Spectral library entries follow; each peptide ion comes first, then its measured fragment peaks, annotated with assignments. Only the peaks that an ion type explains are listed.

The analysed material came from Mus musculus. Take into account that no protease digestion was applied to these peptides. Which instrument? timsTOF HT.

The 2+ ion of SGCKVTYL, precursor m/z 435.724
(295.169,6) y2
(376.167,14) b4
(388.201,10) internal GCKV
(447.240,9) a5
(457.226,42) b5-H2O
(475.233,16) b5
(492.281,4) internal KVTY
(548.288,17) a6
(558.270,23) b6-H2O
(576.283,100) b6
(721.346,6) b7-H2O
(722.330,10) b7-NH3
(739.344,16) b7
(765.400,4) y7-H2O
Posterior probability: 95%

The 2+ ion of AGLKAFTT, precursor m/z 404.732
(352.234,22) b4-H2O
(370.245,27) b4
(395.723,41) parent-H2O^2+
(421.207,20) y4-H2O
(423.271,66) b5-H2O
(441.279,22) b5
(549.305,19) y5-H2O
(560.352,47) a6
(567.316,66) y5
(588.347,80) b6
(662.382,21) y6-H2O
(671.389,28) b7-H2O
(680.410,57) y6
(689.397,100) b7
(719.405,47) y7-H2O
(737.414,61) y7
Posterior probability: 99%